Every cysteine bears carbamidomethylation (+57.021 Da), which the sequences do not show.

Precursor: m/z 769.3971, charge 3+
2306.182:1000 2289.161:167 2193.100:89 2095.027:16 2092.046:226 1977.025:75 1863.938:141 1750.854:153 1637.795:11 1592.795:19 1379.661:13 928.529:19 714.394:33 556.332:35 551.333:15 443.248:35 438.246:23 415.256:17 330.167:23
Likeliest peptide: LTDIINNDHENVK[hydroxyisobutyryl]YLPGHK 90%
Modifications: hydroxyisobutyrylation on K13 | Error: -0.3 ppm | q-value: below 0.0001 | Organism: Mus musculus | Measured neutral mass: 2305.169 Da | Order not shown by the fragments: N6-V12, P16-K19
Assignments:
mz,ion
2306.182,parent
2092.046,y17
1750.854,y14
1863.938,y15
2193.100,y18
1977.025,y16
556.332,b5
443.248,b4
714.394,y6
438.246,y4
330.167,b3
1592.795,b13
928.529,y7
415.256,a4
551.333,y5

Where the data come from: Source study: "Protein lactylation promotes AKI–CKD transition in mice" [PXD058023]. The specimen is from Mus musculus. Enzyme: trypsin. Run on timsTOF Pro. Where isotope peaks gave a fragment's charge, it was converted to its singly charged m/z.